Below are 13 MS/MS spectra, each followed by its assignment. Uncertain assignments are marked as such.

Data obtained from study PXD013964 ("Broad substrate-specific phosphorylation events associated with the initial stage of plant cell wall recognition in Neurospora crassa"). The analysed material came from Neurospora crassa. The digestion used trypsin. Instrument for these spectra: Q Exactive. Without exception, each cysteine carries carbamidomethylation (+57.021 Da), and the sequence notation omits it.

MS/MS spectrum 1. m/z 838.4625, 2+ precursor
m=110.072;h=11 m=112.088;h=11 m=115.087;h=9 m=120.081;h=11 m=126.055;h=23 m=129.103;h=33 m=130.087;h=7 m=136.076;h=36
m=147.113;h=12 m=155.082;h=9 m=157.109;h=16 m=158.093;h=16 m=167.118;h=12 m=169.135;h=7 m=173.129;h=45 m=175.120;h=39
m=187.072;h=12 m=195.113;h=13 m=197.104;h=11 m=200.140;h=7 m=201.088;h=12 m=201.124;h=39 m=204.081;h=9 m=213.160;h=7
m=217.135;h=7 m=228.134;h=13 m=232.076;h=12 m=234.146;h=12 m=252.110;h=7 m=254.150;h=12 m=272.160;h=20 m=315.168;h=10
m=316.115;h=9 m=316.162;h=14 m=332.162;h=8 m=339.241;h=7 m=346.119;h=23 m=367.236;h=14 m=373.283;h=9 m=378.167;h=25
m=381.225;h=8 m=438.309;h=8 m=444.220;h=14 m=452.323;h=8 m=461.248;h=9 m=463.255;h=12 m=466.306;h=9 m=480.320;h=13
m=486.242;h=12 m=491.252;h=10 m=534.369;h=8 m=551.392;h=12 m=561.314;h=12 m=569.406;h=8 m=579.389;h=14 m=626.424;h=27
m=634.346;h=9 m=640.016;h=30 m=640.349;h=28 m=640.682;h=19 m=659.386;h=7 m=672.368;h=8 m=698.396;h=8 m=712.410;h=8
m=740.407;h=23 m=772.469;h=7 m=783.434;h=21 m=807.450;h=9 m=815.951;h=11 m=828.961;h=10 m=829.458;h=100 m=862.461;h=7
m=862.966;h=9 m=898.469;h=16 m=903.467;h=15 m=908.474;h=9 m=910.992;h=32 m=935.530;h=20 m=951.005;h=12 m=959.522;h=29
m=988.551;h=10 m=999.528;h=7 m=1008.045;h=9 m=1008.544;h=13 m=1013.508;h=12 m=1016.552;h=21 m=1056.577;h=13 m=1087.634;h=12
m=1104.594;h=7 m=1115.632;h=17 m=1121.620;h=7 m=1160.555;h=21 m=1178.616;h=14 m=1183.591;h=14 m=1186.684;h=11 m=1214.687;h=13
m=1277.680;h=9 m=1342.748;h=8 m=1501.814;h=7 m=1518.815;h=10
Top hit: none found
Precursor neutral mass: 1674.910 Da

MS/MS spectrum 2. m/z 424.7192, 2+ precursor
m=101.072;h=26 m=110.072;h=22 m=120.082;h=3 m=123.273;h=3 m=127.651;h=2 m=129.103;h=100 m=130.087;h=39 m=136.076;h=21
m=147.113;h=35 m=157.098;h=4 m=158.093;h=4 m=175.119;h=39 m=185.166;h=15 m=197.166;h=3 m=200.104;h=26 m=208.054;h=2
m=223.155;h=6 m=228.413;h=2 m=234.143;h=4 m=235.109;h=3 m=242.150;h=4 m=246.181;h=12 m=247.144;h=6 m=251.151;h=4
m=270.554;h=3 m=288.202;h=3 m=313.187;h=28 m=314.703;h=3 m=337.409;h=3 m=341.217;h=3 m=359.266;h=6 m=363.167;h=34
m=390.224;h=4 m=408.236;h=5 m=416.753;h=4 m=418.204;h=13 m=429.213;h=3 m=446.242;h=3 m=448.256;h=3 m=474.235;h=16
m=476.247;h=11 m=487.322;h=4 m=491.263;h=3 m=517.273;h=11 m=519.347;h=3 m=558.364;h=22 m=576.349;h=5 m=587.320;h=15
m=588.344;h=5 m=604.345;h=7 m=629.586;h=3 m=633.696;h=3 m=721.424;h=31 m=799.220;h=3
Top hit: no confident match
Precursor neutral mass: 847.424 Da

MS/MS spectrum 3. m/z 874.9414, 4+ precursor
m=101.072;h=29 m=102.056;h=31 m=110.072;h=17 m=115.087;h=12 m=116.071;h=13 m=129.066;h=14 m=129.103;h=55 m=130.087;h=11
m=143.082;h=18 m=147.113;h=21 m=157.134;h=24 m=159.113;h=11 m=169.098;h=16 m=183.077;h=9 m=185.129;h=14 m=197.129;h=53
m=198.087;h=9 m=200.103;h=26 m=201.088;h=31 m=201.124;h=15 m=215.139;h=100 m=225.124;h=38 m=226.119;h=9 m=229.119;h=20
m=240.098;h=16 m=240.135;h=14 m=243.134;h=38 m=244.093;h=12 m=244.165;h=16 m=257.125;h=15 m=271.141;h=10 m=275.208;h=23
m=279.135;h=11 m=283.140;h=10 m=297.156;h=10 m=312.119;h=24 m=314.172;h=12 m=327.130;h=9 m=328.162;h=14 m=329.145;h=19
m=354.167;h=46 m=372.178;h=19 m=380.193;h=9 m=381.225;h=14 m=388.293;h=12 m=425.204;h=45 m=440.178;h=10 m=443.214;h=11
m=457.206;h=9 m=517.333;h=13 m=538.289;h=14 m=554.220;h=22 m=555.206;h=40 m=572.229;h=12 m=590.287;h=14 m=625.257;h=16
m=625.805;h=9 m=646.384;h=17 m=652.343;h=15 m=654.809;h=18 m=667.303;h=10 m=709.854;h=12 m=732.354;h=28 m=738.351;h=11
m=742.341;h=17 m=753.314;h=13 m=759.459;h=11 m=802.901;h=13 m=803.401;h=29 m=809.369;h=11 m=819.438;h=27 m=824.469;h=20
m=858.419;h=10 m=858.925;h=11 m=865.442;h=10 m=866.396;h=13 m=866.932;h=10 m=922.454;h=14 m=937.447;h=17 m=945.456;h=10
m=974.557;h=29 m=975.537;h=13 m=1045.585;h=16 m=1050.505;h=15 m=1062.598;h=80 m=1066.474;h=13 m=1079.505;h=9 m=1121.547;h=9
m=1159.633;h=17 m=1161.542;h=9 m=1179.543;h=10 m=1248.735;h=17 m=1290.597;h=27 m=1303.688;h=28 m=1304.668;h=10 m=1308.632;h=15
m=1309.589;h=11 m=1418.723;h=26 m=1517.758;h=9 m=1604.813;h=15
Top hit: none found
Precursor neutral mass: 3495.736 Da

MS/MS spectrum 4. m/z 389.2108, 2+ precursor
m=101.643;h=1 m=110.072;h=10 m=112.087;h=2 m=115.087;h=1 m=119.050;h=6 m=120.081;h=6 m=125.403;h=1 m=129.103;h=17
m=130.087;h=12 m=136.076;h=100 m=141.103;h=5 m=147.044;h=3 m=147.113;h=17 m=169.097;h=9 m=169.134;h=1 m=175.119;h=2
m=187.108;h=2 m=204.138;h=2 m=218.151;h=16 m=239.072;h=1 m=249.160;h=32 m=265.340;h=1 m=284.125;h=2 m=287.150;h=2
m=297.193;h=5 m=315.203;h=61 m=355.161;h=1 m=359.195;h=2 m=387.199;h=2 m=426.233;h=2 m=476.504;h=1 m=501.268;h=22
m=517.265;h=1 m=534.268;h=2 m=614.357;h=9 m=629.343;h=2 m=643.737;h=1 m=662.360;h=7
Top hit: YIGEPAK - probable
Error: +0.2 ppm
Bonds covered: 5 of 6
Precursor neutral mass: 776.407 Da
Peak labels:
147.113  y1
218.151  y2
315.203  y3
501.268  y5
614.357  y6
129.103  y1-18
130.087  y1-17
297.193  y3-18
426.233  y4-18
249.160  a2
141.103  int. PA-28
169.097  int. PA
284.125  int. GEP
355.161  int. GEPA
136.076  imm Y

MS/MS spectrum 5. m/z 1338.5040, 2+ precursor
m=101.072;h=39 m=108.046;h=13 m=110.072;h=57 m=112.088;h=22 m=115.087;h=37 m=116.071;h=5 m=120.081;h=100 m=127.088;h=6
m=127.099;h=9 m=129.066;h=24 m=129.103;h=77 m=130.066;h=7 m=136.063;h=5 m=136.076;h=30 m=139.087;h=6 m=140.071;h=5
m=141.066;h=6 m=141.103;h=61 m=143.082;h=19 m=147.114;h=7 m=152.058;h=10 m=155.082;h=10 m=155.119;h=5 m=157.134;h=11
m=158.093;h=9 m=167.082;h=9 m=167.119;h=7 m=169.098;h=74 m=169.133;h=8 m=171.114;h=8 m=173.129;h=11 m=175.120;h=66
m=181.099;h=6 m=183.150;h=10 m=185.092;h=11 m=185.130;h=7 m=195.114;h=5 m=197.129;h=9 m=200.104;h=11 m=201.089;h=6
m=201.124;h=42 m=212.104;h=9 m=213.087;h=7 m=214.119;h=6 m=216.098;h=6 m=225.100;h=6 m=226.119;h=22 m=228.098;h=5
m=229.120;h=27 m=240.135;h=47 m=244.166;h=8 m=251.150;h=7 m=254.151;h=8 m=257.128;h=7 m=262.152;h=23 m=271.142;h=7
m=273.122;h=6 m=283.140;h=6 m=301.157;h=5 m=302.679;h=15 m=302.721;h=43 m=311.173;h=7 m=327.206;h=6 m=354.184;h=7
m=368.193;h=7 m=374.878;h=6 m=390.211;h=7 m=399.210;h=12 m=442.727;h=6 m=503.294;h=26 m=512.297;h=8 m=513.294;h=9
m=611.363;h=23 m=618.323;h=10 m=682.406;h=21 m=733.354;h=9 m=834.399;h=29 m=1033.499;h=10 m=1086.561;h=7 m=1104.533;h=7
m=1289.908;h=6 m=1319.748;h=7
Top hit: no reliable match
Precursor neutral mass: 2674.993 Da

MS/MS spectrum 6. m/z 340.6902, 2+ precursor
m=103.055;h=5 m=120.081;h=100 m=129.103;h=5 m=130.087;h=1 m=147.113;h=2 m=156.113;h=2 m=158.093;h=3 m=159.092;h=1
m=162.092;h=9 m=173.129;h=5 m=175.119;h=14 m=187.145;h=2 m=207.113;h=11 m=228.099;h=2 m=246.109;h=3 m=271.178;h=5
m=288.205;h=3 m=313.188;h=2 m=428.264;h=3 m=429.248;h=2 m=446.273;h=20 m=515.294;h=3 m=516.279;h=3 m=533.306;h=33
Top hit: SFGGKGK - outside chance; FSGGKGK - outside chance
These differ by one swap of neighbours.
Precursor neutral mass: 679.366 Da
Peak labels for the first candidate:
147.113  y1
446.273  y5
129.103  y1-18
130.087  y1-17
429.248  y5-17
207.113  a2
120.081  imm F

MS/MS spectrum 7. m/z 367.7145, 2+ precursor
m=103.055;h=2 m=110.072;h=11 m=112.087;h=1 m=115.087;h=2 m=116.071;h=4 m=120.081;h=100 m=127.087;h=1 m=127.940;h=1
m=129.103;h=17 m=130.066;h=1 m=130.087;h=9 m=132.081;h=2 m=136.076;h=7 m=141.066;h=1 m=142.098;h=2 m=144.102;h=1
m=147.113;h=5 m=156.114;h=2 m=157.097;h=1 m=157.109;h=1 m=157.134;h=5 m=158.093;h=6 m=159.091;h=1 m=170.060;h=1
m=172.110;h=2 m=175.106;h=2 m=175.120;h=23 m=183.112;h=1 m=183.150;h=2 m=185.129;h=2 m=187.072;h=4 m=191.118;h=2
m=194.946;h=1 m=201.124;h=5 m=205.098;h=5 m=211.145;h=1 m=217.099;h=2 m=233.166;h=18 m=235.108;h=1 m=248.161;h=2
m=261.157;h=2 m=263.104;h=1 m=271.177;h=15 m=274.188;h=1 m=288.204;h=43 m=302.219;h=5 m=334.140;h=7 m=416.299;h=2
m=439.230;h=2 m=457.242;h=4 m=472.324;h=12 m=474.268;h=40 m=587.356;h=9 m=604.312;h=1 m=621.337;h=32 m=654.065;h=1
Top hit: not identified
Precursor neutral mass: 733.414 Da

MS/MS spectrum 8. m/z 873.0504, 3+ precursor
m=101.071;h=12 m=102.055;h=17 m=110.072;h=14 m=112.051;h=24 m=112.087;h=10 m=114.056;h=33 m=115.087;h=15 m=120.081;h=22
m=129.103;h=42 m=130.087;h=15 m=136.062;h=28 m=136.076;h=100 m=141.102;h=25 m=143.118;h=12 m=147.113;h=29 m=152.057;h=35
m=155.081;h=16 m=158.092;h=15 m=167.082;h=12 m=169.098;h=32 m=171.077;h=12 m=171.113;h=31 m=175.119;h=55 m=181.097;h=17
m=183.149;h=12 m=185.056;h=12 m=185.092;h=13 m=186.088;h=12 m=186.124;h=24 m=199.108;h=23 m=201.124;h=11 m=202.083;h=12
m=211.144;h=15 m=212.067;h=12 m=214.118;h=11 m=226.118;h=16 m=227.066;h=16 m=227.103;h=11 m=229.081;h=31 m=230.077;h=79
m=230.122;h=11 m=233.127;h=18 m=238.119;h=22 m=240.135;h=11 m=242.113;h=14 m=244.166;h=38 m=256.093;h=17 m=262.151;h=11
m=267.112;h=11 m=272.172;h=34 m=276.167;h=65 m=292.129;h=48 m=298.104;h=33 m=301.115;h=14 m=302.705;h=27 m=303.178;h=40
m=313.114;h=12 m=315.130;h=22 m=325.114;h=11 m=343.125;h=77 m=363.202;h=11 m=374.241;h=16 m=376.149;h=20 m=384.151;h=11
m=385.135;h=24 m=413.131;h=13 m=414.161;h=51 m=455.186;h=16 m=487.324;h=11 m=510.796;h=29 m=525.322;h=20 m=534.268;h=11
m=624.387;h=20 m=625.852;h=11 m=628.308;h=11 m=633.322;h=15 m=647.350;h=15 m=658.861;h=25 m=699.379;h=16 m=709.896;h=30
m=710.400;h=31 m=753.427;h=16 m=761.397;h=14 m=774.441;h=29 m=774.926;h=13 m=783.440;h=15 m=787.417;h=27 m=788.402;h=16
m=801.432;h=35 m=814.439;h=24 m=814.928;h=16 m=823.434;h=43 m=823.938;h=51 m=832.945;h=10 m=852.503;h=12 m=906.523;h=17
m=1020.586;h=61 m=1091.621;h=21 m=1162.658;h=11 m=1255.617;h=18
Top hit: unidentified
Precursor neutral mass: 2616.129 Da

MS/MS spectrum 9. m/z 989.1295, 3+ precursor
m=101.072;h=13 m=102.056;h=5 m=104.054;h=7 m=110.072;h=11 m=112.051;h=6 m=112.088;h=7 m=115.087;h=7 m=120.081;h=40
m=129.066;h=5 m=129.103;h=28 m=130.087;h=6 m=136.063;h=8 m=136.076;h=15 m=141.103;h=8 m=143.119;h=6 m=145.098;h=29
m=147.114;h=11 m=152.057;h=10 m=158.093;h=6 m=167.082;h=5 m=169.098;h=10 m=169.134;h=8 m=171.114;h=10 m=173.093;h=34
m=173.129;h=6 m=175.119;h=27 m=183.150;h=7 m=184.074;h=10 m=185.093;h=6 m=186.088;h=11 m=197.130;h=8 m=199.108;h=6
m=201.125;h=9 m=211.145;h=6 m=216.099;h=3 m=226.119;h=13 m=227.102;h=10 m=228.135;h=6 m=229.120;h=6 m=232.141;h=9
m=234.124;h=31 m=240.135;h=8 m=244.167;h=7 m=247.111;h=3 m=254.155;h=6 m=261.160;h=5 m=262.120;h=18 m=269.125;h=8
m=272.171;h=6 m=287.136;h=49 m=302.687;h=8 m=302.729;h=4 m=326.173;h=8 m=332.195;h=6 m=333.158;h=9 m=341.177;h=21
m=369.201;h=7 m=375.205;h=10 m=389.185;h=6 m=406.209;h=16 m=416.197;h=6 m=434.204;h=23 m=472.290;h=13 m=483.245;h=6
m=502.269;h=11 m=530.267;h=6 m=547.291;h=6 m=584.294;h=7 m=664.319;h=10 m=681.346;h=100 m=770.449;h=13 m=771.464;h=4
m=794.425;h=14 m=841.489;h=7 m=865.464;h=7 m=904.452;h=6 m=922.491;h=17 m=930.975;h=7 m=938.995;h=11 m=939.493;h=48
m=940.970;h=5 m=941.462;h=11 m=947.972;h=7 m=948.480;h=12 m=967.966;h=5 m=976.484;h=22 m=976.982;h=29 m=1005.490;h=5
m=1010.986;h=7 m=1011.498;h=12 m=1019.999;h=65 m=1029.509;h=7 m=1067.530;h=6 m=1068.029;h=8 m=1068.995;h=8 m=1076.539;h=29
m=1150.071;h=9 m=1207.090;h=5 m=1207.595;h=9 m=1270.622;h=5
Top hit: no confident match
Precursor neutral mass: 2964.367 Da

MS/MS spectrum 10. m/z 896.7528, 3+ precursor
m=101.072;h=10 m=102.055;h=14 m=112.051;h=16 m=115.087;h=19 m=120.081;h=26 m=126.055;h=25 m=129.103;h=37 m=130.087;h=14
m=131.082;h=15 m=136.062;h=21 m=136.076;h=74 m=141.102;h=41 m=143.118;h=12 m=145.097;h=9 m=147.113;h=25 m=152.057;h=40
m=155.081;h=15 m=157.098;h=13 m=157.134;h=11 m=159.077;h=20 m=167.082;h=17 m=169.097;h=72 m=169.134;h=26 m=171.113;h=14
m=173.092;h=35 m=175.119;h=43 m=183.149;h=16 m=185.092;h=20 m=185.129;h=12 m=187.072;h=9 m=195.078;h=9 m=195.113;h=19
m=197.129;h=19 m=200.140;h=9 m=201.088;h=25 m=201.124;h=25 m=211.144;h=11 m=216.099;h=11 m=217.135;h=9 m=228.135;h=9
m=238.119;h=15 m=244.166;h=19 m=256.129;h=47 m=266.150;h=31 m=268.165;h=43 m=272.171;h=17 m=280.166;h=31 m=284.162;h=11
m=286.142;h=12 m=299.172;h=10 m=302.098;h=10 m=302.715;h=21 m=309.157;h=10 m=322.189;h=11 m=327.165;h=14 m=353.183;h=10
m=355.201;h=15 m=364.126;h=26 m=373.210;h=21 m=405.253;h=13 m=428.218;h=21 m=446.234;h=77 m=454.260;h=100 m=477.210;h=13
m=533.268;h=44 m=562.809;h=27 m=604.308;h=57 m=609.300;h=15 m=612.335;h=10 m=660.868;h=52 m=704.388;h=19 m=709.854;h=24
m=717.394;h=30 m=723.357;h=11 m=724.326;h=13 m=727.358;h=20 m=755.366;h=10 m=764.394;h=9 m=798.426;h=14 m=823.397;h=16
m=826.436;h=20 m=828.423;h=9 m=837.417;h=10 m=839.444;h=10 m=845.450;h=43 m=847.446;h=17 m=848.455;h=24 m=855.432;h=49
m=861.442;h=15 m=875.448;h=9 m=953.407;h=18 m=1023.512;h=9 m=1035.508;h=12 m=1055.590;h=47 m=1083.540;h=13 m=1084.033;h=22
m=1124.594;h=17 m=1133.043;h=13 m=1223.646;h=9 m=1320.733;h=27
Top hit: SAPAPPPLGLNGDGNGGYVPS[Phospho]RSPSDK via the M+1 peak - outside chance
Precursor neutral mass: 2687.237 Da (M+1 peak)
Peak labels:
147.113  y1
953.407  y8
477.210  y8^2+
159.077  b2
256.129  b3
327.165  b4
129.103  y1-18
130.087  y1-17
428.218  y4-18
855.432  y8-98
1083.540  y22-98^2+
238.119  b3-18
309.157  b4-18
131.082  a2
228.135  a3
299.172  a4
136.076  imm Y
1084.033  y22-98^2+ M+1

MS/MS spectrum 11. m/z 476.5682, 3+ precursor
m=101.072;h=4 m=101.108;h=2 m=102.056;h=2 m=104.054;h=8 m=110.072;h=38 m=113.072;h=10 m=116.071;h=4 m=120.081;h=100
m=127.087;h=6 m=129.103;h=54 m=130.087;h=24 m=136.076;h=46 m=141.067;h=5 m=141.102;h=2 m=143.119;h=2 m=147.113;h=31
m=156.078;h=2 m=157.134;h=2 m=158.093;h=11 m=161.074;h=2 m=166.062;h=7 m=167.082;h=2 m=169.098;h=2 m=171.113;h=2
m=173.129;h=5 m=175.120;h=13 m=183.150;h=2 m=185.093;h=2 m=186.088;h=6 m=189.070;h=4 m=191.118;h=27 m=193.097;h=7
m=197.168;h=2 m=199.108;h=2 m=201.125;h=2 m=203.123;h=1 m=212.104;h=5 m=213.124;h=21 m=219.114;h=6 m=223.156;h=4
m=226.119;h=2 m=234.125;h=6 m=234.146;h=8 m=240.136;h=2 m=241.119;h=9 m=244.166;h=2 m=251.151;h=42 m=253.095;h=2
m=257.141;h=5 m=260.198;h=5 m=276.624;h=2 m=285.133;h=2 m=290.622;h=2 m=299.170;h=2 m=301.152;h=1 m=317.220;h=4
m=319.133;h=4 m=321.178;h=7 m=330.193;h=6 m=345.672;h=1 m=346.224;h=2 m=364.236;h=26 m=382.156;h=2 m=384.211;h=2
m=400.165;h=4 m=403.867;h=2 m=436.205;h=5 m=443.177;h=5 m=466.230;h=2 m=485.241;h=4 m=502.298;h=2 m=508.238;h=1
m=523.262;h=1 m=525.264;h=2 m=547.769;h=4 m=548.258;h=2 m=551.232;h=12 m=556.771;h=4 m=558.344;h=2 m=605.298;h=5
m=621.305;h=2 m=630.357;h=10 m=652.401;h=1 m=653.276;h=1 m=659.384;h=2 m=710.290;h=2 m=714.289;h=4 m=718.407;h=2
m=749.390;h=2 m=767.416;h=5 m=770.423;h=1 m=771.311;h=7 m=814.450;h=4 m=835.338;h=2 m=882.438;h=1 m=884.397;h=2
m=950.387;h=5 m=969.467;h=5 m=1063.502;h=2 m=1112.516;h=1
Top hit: unassigned
Precursor neutral mass: 1426.683 Da

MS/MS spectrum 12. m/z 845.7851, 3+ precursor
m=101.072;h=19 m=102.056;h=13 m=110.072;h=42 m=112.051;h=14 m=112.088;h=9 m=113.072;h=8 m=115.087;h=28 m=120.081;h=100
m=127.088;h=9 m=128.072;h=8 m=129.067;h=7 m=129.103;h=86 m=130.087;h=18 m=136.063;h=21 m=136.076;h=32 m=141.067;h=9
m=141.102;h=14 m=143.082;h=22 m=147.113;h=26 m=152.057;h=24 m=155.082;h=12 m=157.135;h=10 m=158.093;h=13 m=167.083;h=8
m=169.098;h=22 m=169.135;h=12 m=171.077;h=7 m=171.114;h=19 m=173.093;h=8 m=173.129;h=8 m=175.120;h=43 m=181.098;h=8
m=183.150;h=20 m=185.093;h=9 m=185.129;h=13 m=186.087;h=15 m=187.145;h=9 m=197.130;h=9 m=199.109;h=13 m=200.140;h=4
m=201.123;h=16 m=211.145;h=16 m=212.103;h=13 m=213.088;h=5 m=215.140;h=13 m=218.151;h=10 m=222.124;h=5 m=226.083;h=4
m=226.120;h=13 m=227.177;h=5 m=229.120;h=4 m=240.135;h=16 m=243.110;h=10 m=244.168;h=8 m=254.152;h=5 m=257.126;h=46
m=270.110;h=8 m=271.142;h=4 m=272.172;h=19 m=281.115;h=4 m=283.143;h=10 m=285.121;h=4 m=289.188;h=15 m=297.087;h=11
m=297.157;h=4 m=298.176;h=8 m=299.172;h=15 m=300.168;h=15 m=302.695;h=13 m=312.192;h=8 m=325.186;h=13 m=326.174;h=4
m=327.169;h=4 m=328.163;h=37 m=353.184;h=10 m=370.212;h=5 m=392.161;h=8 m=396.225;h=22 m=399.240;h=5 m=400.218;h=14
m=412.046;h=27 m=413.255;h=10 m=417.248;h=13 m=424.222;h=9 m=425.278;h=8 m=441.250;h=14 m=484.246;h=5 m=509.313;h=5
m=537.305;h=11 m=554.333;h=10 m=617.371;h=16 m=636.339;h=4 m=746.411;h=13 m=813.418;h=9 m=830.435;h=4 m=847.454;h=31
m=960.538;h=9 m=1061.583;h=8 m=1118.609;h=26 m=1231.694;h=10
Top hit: unassigned
Precursor neutral mass: 2534.333 Da

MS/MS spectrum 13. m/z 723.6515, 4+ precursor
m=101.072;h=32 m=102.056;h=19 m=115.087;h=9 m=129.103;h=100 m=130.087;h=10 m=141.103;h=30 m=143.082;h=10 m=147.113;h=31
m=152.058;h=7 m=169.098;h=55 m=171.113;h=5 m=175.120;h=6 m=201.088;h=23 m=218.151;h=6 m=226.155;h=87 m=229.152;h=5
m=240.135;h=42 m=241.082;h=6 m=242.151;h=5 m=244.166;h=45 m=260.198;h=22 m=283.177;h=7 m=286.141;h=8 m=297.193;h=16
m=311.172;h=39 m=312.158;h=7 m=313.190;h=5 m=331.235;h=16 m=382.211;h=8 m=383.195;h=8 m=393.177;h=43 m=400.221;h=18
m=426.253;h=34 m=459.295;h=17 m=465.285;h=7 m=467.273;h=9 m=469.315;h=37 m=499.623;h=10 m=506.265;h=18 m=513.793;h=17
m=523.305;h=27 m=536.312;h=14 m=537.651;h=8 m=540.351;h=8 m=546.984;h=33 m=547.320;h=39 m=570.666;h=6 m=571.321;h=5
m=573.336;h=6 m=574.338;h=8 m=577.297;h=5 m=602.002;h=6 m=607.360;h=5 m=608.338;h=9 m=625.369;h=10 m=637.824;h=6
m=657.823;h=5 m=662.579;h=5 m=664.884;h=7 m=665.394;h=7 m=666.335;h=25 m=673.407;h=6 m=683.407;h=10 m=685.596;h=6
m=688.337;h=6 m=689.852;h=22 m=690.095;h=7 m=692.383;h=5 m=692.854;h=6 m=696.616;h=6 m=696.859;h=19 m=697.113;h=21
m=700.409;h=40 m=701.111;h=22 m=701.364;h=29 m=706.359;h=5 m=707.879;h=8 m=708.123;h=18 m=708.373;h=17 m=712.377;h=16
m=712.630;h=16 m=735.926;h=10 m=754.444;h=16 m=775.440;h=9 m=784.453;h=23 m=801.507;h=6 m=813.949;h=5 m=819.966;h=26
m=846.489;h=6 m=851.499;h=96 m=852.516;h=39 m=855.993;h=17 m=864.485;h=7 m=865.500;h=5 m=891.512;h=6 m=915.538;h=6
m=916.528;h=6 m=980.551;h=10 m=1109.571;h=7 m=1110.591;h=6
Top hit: no reliable match
Precursor neutral mass: 2890.577 Da